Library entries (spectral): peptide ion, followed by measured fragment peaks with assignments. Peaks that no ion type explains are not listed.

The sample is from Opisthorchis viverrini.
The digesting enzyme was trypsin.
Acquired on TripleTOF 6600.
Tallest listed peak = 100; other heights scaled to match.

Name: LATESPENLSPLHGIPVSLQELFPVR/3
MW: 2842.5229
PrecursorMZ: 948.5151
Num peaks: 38
157.136 20 a2
185.132 39 b2
231.097 20 internal-TE
268.174 21 b3-H2O
286.178 32 b3
318.128 18 internal-TES
371.242 31 y3
397.209 24 b4-H2O
415.225 18 b4
484.237 25 b5-H2O
502.249 26 b5
518.294 31 y4
631.381 15 y5
642.875 22 y11++
760.439 17 y6
771.395 22 b15-H2O++
780.415 34 b15++
888.465 22 y7
901.501 18 y16++
942.526 15 p-H2O+++
945.042 19 y17++
955.482 23 b9
1001.580 22 y8
1058.564 19 y19++
1088.607 31 y9
1123.125 19 y20++
1162.645 20 y21-H2O++
1171.638 100 y21++
1187.658 15 y10
1215.170 46 y22++
1279.695 20 y23++
1284.743 89 y11
1330.214 48 y24++
1330.733 41 y24++ isotope
1397.804 14 y12
1428.702 17 b14-H2O
1454.831 18 y13
1542.760 15 b15-NH3
Probability: 0.99

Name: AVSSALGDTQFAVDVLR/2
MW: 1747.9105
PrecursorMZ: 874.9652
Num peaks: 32
175.124 13 y1
228.100 22 internal-SSA-H2O
246.111 15 internal-SSA
288.204 19 y2
345.179 9 b4
387.278 24 y3
388.212 13 a5
398.208 40 b5-H2O
416.224 60 b5
502.298 31 y4
529.300 19 b6
568.314 14 b7-H2O
601.388 22 y5
672.403 31 y6
701.329 9 b8
780.927 14 y15-H2O++
802.377 15 b9
819.471 45 y7
930.445 9 b10
947.513 22 y8
1048.584 58 y9
1059.517 9 b11-H2O
1077.490 9 b11
1163.575 31 y10
1202.620 18 y11-H2O
1203.585 17 y11-NH3
1220.618 100 y11
1221.642 24 y11 isotope
1333.676 43 y12
1404.734 14 y13
1473.775 9 y14-H2O
1491.767 19 y14
Probability: 0.99

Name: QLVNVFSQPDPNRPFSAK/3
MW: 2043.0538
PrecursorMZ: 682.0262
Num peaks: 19
101.068 21 a1
120.080 21 Imm-F
214.159 16 a2
242.157 20 b2
410.219 12 y7++
438.241 21 b4-NH3
458.736 16 y8++
564.791 16 y10++
672.342 16 y12++
676.019 73 p-H2O+++
788.391 16 b14-NH3++
852.413 22 y15++
901.944 37 y16++
916.521 31 b8
958.529 16 y17++
1031.535 16 y9
1110.526 10 b10-H2O
1128.552 21 b10
1490.735 100 y13
Probability: 0.99